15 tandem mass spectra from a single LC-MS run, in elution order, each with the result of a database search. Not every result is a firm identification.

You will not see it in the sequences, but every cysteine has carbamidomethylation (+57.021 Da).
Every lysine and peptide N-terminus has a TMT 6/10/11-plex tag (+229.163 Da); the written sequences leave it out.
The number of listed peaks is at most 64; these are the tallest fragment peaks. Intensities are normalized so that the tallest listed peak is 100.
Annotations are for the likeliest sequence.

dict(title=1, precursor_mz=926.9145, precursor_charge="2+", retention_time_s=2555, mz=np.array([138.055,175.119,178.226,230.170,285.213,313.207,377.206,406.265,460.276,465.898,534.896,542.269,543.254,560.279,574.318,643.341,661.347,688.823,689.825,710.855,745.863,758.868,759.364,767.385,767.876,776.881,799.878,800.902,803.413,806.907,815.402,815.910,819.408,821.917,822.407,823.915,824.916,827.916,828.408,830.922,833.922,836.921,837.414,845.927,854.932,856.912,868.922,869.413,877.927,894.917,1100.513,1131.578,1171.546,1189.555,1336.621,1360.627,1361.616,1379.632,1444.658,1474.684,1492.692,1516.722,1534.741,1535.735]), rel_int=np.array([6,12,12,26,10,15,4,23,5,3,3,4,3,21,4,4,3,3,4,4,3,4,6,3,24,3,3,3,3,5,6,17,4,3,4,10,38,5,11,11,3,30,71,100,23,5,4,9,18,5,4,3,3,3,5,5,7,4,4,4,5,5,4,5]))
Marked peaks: y1 (175.119), y5 (560.279), y7 (803.413), b1 (377.206), y5-H2O (542.269), y5-NH3 (543.254), y14-H3PO4++ (689.825), b2-CH4SO (460.276), b4-CH4SO (574.318), b5-CH4SO (661.347), b12-H3PO4 (1379.632), precursor-H3PO4++ (877.927), precursor-CH4SO++ (894.917), cleaved tag (230.170)
Peptide call: M(ox)FGGSGTS(ph)SRPSSNR (prob. 0.35); or M(ox)FGGS(ph)GTSSRPSSNR (prob. 0.30); or M(ox)FGGSGT(ph)SSRPSSNR (prob. 0.15); or M(ox)FGGSGTSS(ph)RPSSNR (prob. 0.05)
Same sequence; the site is what is uncertain.
Protein match: Vimentin (Vim, P20152) | Location: 14-28 | Neutral mass: 1851.814 Da

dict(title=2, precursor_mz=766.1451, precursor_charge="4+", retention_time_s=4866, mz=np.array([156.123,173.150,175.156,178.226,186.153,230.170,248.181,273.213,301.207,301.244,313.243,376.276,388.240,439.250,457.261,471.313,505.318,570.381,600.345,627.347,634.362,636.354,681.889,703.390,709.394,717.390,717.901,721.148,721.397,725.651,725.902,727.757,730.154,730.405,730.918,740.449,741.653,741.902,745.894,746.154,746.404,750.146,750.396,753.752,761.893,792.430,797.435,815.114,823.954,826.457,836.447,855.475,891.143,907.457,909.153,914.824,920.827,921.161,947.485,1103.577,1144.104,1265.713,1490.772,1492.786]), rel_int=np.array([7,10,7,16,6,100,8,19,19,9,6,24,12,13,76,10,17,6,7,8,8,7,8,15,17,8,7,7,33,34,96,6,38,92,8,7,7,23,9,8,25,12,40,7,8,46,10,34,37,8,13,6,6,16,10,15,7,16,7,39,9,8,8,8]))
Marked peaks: y1 (376.276), y2 (505.318), y3 (634.362), y4 (721.397), y5 (792.430), y6 (907.457), y8 (1103.577), y9++ (730.918), y11++ (823.954), y17+++ (836.447), b1 (301.207), b2 (388.240), b3-H3PO4 (457.261), a1 (273.213), precursor-H3PO4++++ (741.653), precursor-CH4SO++++ (750.146), precursor-NH3++++ (761.893), int. PSGKM(ox) (746.404), cleaved tag (230.170), precursor-H3PO4++++ isotope (741.902), precursor-CH4SO++++ isotope (750.396)
Peptide call: ASS(ph)PSGKM(ox)DGEKPVDASEEK (prob. 0.95)
Mass error: +0.5 ppm | Explained intensity: 48% | Bonds covered: 12 of 19 | Protein match: Threonine--tRNA ligase 1, cytoplasmic (Tars1, Q9D0R2) | Location: 6-25 | Neutral mass: 3060.551 Da | Residues the ladder does not order: P4-D9, G10-E11, P13-V14

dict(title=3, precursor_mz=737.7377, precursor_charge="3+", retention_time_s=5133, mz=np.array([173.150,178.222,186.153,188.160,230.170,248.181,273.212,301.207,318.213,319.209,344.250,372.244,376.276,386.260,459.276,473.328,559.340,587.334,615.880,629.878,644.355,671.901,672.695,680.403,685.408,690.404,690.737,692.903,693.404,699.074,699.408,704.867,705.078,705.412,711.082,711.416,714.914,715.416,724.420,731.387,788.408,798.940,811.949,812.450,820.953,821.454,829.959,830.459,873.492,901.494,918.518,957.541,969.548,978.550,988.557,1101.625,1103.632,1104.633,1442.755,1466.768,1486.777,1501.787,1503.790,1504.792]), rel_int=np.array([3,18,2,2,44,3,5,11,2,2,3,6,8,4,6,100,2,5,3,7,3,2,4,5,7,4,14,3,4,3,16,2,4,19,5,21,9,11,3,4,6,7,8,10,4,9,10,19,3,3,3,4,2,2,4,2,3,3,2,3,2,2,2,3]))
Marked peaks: y1 (376.276), y2 (473.328), y4 (685.408), b1 (301.207), b2 (372.244), b3 (459.276), b4 (587.334), b5 (644.355), b6 (731.387), b7 (788.408), b8 (901.494), b9++ (629.878), b10++ (680.403), b11-H3PO4++ (714.914), b13-H3PO4++ (820.953), a1 (273.212), a2 (344.250), a4 (559.340), precursor-H3PO4+++ (705.078), cleaved tag (230.170), b11-H3PO4++ isotope (715.416)
Peptide call: AASQGSGLKTS(ph)PDPK (prob. 0.98)
Mass error: -0.2 ppm | Explained intensity: 51% | Bonds covered: 13 of 14 | Protein match: Lysine-rich nucleolar protein 1 (Knop1, Q9Z2Q2) | Location: 132-146 | Neutral mass: 2210.191 Da | Residues the ladder does not order: P12-D13

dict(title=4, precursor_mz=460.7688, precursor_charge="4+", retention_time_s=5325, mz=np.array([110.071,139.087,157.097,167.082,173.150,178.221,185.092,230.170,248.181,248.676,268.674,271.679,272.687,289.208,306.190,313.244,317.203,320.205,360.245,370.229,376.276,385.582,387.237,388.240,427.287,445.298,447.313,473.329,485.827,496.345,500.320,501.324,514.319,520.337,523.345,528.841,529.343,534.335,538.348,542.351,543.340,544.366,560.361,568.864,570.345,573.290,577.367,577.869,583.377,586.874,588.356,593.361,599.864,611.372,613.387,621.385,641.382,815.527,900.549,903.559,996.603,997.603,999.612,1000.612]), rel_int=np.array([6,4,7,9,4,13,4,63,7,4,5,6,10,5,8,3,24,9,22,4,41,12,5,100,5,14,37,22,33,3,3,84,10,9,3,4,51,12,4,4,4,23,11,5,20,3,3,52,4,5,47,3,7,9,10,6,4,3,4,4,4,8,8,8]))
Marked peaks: y1 (376.276), y2 (447.313), y3 (544.366), y3++ (272.687), b1 (317.203), b2 (388.240), b3 (501.324), b4 (588.356), y4-H3PO4 (613.387), y5-H3PO4++ (485.827), y6-H3PO4++ (529.343), y7-H3PO4++ (577.869), y8-H3PO4++ (621.385), b2-H2O (370.229), b4-H2O (570.345), b8-H3PO4++ (599.864), a1 (289.208), a2 (360.245), a3 (473.329), a4 (560.361), int. SP-CO (157.097), int. SP-H2O (167.082), int. SP (185.092), int. SK-H2O (427.287), int. SK (445.298), int. PSK (542.351), cleaved tag (230.170)
Peptide call: SALSPSKS(ph)PAK (prob. 0.98)
Mass error: -0.8 ppm | Explained intensity: 77% | Bonds covered: 7 of 10 | Protein match: E3 SUMO-protein ligase RanBP2 (Ranbp2, Q9ERU9) | Location: 2110-2120 | Neutral mass: 1839.046 Da | Residues the ladder does not order: P5-S8

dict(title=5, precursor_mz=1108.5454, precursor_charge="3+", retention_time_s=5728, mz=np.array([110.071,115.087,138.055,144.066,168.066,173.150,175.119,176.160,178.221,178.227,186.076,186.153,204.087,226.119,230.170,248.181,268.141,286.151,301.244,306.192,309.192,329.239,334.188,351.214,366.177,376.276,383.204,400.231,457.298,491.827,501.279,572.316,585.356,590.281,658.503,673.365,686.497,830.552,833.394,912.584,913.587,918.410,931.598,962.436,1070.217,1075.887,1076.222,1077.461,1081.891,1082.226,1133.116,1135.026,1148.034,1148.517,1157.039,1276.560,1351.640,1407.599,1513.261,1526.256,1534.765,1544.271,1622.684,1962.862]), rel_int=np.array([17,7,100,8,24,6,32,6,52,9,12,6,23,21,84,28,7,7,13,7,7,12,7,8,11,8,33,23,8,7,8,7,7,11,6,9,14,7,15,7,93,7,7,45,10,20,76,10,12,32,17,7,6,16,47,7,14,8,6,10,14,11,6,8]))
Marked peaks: y1 (175.119), y3 (400.231), y4 (501.279), y5 (572.316), y6 (673.365), y7 (833.394), y8 (962.436), y9 (1077.461), y11 (1276.560), y12 (1407.599), y14 (1622.684), y18 (1962.862), y21++ (1157.039), b1 (329.239), b2 (686.497), b4 (830.552), y2-NH3 (286.151), y3-NH3 (383.204), y21-H2O++ (1148.034), b5-H3PO4 (913.587), b5-H3PO4++ (457.298), a1 (301.244), a2 (658.503), precursor-H3PO4+++ (1075.887), int. PQ (226.119), int. PPR (351.214), cleaved tag (230.170)
Peptide call: VKSGT(ph)PPRPGSVTNMQADECTATPQR (prob. 0.95)
Mass error: -1.8 ppm | Explained intensity: 48% | Bonds covered: 16 of 25 | Protein match: Serine/arginine repetitive matrix protein 2 (Srrm2, Q8BTI8) | Location: 819-844 | Neutral mass: 3322.614 Da | Residues the ladder does not order: S3-G4, P6-R8, P9-V12, T13-N14, Q16-A17, P24-Q25

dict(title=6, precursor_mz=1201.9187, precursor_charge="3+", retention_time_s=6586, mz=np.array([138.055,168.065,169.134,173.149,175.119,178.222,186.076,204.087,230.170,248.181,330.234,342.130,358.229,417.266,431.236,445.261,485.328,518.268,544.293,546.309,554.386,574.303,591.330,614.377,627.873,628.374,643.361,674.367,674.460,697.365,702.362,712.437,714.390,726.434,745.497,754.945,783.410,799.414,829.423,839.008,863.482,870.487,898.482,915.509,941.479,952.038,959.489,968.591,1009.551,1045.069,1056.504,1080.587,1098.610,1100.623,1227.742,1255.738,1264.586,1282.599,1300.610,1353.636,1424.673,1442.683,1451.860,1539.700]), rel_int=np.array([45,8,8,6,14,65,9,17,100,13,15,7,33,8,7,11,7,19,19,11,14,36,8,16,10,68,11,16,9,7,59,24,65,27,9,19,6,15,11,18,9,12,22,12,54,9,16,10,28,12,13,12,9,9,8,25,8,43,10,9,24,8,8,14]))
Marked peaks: y1 (175.119), y3 (431.236), y4 (518.268), y6 (714.390), y23++ (1353.636), b1 (358.229), b2 (445.261), b3 (574.303), b4 (702.362), b5 (799.414), b6 (898.482), b7 (1255.738), b7++ (628.374), b9 (1451.860), b9++ (726.434), b10++ (754.945), y6-NH3 (697.365), y7-H3PO4 (783.410), y9-H3PO4 (941.479), y10-H3PO4 (1056.504), y12-H3PO4 (1282.599), y14-H3PO4 (1424.673), y15-H3PO4 (1539.700), y25-H2O++ (1442.683), a1 (330.234), a2 (417.266), a3 (546.309), a4 (674.367), a6 (870.487), a7 (1227.742), int. PED (342.130), int. PVK (554.386), cleaved tag (230.170)
Peptide call: QSEQPVKPVGPVM(ox)DDAAPEDSAS(ph)PVSQQR (prob. 0.98)
Mass error: +0.4 ppm | Explained intensity: 64% | Bonds covered: 13 of 28 | Neutral mass: 3602.734 Da | Residues the ladder does not order: P8-V9, P11-S23, P24-V25

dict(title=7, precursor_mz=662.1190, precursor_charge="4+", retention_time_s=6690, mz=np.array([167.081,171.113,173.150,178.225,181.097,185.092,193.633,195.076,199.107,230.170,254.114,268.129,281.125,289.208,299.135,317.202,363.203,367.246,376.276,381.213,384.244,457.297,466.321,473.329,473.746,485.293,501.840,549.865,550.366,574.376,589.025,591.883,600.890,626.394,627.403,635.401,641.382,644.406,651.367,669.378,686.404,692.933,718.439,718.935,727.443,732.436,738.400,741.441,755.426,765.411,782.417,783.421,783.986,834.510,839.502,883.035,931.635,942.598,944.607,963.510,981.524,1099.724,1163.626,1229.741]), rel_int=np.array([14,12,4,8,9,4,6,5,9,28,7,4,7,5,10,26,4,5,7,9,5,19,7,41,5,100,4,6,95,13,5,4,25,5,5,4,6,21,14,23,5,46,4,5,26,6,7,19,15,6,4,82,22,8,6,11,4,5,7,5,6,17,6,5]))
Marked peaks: y1 (376.276), y2 (473.329), y3 (574.376), y4 (931.635), y4++ (466.321), y5++ (501.840), y6 (1099.724), y6++ (550.366), y6+++ (367.246), y7++ (600.890), y8++ (644.406), y9++ (692.933), b1 (317.202), b3 (485.293), b5 (669.378), b6 (783.421), b8 (981.524), y7-H2O++ (591.883), y8-H2O++ (635.401), y10-H3PO4++ (727.443), y11-H3PO4++ (783.986), y12-H3PO4++ (834.510), y13-H3PO4++ (883.035), b5-H2O (651.367), b6-H2O (765.411), b8-H2O (963.510), b10-H3PO4 (1163.626), a1 (289.208), a3 (457.297), a5 (641.382), a6 (755.426), int. PS-H2O (167.081), int. PT-CO (171.113), int. PT-H2O (181.097), int. PS (185.092), int. PT (199.107), int. PSN-H2O (281.125), int. PSN (299.135), int. TPAK (627.403), cleaved tag (230.170)
Peptide call: SPAPSNPTLS(ph)PSTPAKTPK (prob. 0.98)
Mass error: +0.9 ppm | Explained intensity: 84% | Bonds covered: 14 of 18 | Protein match: Myb-binding protein 1A (Mybbp1a, Q7TPV4) | Location: 1244-1262 | Neutral mass: 2644.447 Da | Residues the ladder does not order: P2-A3, P4-S5, P7-T8, L9-S10

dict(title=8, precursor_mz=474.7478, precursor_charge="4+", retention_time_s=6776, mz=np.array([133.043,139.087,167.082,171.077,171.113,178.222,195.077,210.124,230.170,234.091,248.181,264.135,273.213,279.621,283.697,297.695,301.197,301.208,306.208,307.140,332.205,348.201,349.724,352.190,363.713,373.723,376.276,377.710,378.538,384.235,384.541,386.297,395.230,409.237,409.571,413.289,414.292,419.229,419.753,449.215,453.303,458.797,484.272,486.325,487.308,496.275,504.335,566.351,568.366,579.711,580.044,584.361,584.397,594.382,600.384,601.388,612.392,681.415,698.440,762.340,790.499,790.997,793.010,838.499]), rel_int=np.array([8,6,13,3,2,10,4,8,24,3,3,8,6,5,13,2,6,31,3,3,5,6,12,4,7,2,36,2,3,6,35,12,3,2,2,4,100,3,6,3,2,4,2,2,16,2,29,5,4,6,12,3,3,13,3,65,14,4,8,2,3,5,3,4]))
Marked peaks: y1 (376.276), y2 (504.335), y3 (601.388), y3++ (301.197), y4 (698.440), y4++ (349.724), b1 (301.208), b2 (414.292), b4 (612.392), y2-H2O (486.325), y2-NH3 (487.308), y3-NH3 (584.361), y4-NH3 (681.415), y5-H3PO4++ (384.235), y6-H3PO4 (838.499), y6-H3PO4++ (419.753), b4-H2O (594.382), a1 (273.213), a2 (386.297), a4 (584.397), immonium C(cam) (133.043), cleaved tag (230.170)
Peptide call: ALPTCTSAS(ph)PPQK (prob. 0.98)
Mass error: -0.4 ppm | Explained intensity: 65% | Bonds covered: 7 of 12 | Neutral mass: 1894.962 Da | Residues the ladder does not order: P3-T4, C5-S9

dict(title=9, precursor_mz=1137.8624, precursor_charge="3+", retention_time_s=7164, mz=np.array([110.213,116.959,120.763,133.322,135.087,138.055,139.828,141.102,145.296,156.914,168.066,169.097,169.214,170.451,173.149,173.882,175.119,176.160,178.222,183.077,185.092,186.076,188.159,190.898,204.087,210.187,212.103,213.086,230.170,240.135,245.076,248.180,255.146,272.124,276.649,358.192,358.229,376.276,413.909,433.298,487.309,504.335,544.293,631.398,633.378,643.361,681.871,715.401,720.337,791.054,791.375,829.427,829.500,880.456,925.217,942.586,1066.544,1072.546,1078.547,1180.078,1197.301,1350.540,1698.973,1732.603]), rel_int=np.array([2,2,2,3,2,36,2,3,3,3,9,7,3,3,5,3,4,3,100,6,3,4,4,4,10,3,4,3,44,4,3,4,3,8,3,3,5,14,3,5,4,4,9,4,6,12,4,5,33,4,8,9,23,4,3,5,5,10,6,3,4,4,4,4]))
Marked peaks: y1 (376.276), y2 (504.335), y3 (633.378), y5 (829.500), y6 (942.586), b5 (720.337), b6 (791.375), y2-NH3 (487.309), cleaved tag (230.170)
Peptide call: SNSSDAPGEES(ph)S(ph)SETEKEIPVEQK (prob. 0.20); or SNSSDAPGEES(ph)SS(ph)ETEKEIPVEQK (prob. 0.20); or SNSSDAPGEESS(ph)S(ph)ETEKEIPVEQK (prob. 0.15); or SNSSDAPGEES(ph)SSET(ph)EKEIPVEQK (prob. 0.10)
Same sequence; the site is what is uncertain.
Neutral mass: 3410.565 Da

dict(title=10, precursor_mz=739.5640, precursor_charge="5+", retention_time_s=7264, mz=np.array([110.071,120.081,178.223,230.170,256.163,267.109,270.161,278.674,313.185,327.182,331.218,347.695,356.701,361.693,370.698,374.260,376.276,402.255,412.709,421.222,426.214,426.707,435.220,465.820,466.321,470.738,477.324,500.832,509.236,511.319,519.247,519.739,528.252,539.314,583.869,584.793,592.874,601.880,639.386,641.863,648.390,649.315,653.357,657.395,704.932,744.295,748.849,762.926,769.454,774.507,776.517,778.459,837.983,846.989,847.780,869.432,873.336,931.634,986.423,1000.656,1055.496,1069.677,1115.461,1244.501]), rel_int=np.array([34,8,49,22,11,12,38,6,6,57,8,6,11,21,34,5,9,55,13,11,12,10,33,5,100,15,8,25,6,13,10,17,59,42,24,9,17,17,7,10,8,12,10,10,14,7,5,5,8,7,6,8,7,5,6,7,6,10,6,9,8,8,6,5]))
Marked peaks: y1 (376.276), y2 (477.324), y4 (931.634), y4++ (466.321), y7++ (641.863), y9++ (762.926), b1 (331.218), b2 (402.255), b3 (539.314), b3++ (270.161), b4 (653.357), b4++ (327.182), b5++ (370.698), b6 (869.432), b6++ (435.220), b7++ (470.738), b8 (1055.496), b8++ (528.252), b9++ (584.793), b10++ (649.315), y5-H3PO4 (1000.656), y5-H3PO4++ (500.832), y7-H3PO4++ (592.874), y8-H3PO4++ (657.395), y10-H3PO4++ (778.459), y11-H3PO4++ (846.989), b5-H2O++ (361.693), b6-H2O++ (426.214), b6-NH3++ (426.707), b8-H2O++ (519.247), b8-NH3++ (519.739), a2 (374.260), a3 (511.319), int. EH (267.109), int. EHEL (509.236), immonium H (110.071), immonium F (120.081), cleaved tag (230.170)
Peptide call: TAHNSEADLEESFNEHELEPSS(ph)PKTK (prob. 0.98)
Mass error: +0.6 ppm | Explained intensity: 75% | Bonds covered: 15 of 25 | Protein match: PHD finger protein 6 (Phf6, Q9D4J7) | Location: 134-159 | Neutral mass: 3692.784 Da | Residues the ladder does not order: E11-E17, L18-E19, P20-S22, P23-K24

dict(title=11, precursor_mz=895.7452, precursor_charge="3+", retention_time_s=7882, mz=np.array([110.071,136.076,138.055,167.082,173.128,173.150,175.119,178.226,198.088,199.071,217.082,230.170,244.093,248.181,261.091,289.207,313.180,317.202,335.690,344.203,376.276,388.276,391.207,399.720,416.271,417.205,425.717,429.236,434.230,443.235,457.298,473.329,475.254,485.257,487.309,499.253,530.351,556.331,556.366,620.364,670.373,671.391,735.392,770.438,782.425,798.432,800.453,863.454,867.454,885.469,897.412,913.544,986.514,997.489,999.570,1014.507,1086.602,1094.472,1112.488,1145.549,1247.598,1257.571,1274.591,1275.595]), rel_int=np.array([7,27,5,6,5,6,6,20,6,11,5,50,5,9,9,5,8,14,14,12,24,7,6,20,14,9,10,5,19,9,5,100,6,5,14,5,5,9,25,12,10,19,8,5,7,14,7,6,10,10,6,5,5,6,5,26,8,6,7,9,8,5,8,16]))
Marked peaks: y1 (376.276), y2 (473.329), y3 (620.364), y4 (735.392), y5 (863.454), b1 (317.202), b2 (416.271), b3 (487.309), b8 (1112.488), y3-CH4SO (556.366), y4-CH4SO (671.391), y7-CH4SO (999.570), y8-CH4SO (1086.602), b4-H3PO4 (556.331), b5-H3PO4 (670.373), b6-H3PO4 (798.432), b7-H3PO4 (885.469), b8-H3PO4 (1014.507), b8-H2O (1094.472), b9-H3PO4 (1145.549), b10-H3PO4 (1274.591), a1 (289.207), a2 (388.276), int. SE-H2O (199.071), int. SE (217.082), int. QD (244.093), int. EM (261.091), immonium Y (136.076), cleaved tag (230.170)
Peptide call: SVAS(ph)NQSEMEYSSLQDM(ox)PK (prob. 0.99)
Mass error: +0.8 ppm | Explained intensity: 62% | Bonds covered: 9 of 18 | Protein match: Cell cycle and apoptosis regulator protein 2 (Ccar2, Q8VDP4) | Location: 674-692 | Neutral mass: 2684.214 Da | Residues the ladder does not order: S4-E8, M9-L14

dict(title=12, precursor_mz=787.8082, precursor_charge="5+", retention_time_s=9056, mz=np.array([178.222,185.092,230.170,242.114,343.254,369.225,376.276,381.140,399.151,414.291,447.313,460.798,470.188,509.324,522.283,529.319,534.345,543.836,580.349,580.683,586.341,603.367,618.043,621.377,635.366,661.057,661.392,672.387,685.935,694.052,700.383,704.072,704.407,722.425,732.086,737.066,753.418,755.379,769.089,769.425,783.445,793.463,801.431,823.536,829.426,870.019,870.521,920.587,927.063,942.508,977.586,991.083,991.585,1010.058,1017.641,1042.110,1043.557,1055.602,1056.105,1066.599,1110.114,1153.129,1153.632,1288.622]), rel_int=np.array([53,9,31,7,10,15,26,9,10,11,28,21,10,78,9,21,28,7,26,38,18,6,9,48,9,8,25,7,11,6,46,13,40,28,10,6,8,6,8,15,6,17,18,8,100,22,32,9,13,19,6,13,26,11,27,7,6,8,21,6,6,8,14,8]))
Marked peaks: y3 (369.225), y5 (823.536), y6 (920.587), y6++ (460.798), y7 (1017.641), y7++ (509.324), b1 (343.254), b2 (414.291), b3 (529.319), b4 (586.341), b5 (700.383), b6 (829.426), b7 (942.508), b8 (1043.557), y8-H3PO4++ (543.836), y17-H3PO4++ (1153.129), a5 (672.387), a6 (801.431), cleaved tag (230.170), y17-H3PO4++ isotope (1153.632)
Peptide call: IADGNEITTGTMVSSIDSEKQDS(ph)PPPKPPR (prob. 0.80)
Neutral mass: 3934.005 Da

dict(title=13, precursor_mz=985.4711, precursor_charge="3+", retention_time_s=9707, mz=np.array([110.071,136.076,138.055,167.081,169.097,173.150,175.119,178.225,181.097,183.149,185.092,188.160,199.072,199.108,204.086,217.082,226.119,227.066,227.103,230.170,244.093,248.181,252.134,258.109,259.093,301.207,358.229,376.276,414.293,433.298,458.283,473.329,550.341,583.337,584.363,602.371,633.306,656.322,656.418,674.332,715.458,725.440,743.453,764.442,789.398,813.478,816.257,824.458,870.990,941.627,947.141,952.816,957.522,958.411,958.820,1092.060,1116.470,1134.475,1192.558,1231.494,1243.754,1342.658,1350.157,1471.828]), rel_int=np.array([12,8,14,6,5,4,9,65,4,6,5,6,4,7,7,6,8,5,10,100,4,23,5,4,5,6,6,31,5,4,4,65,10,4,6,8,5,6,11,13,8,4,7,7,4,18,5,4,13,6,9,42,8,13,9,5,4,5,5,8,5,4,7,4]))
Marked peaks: y1 (376.276), y2 (473.329), y3 (602.371), y4 (715.458), y6 (941.627), y9++ (656.418), y12++ (813.478), y13++ (870.990), b1 (301.207), b2 (358.229), b5 (674.332), y3-H2O (584.363), y17-H3PO4++ (1092.060), b5-H2O (656.322), b9-H3PO4 (1116.470), b10-H3PO4 (1231.494), b16-H3PO4++ (958.411), b20-H3PO4++ (1192.558), precursor-H3PO4+++ (952.816), cleaved tag (230.170)
Peptide call: AGNSDS(ph)EEDDANERVDLILEPK (prob. 0.98)
Mass error: -1.5 ppm | Explained intensity: 52% | Bonds covered: 11 of 21 | Protein match: WASH complex subunit 2 (Washc2, Q6PGL7) | Location: 154-175 | Neutral mass: 2953.391 Da | Residues the ladder does not order: N3-D5, S6-D9, A11-E13, R14-D16

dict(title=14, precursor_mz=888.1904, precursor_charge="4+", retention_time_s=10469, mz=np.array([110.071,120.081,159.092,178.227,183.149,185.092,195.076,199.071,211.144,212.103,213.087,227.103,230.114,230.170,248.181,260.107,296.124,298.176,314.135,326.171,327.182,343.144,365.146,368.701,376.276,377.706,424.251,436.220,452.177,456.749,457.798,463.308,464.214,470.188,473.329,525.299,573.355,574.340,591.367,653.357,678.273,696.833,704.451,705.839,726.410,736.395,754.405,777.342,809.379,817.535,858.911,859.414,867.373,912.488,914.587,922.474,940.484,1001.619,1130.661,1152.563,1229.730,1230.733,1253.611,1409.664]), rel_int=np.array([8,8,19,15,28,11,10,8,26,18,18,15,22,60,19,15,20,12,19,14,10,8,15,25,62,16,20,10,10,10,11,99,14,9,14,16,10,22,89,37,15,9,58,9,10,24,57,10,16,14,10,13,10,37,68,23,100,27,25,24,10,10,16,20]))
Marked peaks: y1 (376.276), y2 (463.308), y3 (591.367), y4 (704.451), y5 (817.535), y6 (914.587), y6++ (457.798), y7 (1001.619), y8 (1130.661), y9 (1229.730), b2 (424.251), b3 (525.299), b4 (653.357), b4++ (327.182), b5 (754.405), b5++ (377.706), b6 (940.484), b8 (1152.563), b9 (1253.611), b13++ (867.373), y3-H2O (573.355), y3-NH3 (574.340), b5-H2O (736.395), b5-H2O++ (368.701), b6-H2O (922.474), b11-H3PO4 (1409.664), a5 (726.410), a6 (912.488), int. PL-CO (183.149), int. SP (185.092), int. PL (211.144), int. TQ-H2O (212.103), int. PD (213.087), int. PE (227.103), int. TQ (230.114), int. MQ (260.107), int. PDT-H2O (296.124), int. SPL (298.176), int. PDT (314.135), int. PEV (326.171), immonium H (110.071), immonium W (159.092), cleaved tag (230.170), y9 isotope (1230.733)
Peptide call: GHTQTWPDTSS(ph)PEVMQTQVESPLLQSK (prob. 0.70); or GHTQTWPDTS(ph)SPEVMQTQVESPLLQSK (prob. 0.25)
Same sequence; the site is what is uncertain.
Protein match: Serine/arginine repetitive matrix protein 2 (Srrm2, Q8BTI8) | Location: 1028-1054 | Neutral mass: 3548.732 Da

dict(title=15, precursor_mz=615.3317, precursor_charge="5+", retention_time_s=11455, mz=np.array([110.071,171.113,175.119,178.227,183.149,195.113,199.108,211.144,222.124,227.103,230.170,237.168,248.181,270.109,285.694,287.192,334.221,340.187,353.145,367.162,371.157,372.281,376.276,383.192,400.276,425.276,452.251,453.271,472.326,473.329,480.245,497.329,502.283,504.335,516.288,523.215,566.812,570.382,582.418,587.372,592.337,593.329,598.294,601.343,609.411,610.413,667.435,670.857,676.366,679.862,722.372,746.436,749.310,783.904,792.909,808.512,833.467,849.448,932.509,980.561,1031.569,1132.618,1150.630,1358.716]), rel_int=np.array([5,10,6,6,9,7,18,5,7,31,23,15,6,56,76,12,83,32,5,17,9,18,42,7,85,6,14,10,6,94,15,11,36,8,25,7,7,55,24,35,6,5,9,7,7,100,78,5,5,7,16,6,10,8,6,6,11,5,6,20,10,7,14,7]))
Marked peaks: y1 (376.276), y2 (473.329), y2++ (237.168), y3 (570.382), y3++ (285.694), y4 (667.435), y4++ (334.221), b1 (287.192), b2 (400.276), b3 (497.329), b4 (610.413), b6 (808.512), b8 (980.561), b10-H3PO4 (1150.630), a2 (372.281), a4 (582.418), int. PT-CO (171.113), int. IP-CO (183.149), int. PP (195.113), int. PT (199.108), int. IP (211.144), int. PE (227.103), int. PGD (270.109), int. PEL (340.187), int. PGDP (367.162), int. PTGD (371.157), int. LPGD (383.192), int. PELL (453.271), int. PGDPL (480.245), cleaved tag (230.170)
Peptide call: GIPLPTGDTS(ph)PEPELLPGDPLPPPK (prob. 0.70); or GIPLPTGDT(ph)SPEPELLPGDPLPPPK (prob. 0.15)
Same sequence; the site is what is uncertain.
Protein match: Eukaryotic translation initiation factor 3 subunit G (Eif3g, Q9Z1D1) | Location: 33-57 | Neutral mass: 3071.622 Da

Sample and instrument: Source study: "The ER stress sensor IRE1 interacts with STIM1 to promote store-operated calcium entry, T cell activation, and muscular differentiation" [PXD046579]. Source species: Mus musculus. Recorded for this sample: strain: mouse embryonic fibroblasts; material: cells; medium: 25 mM glucose medium; extract: Fe-NTA phosphopeptide enrichment; mixed genotypes: IRE1 knockout and IRE1 knockout with IRE1-HA re-expression. Enzymatic digestion was performed using trypsin. Recorded with HCD fragmentation (instrument: Orbitrap Fusion Lumos).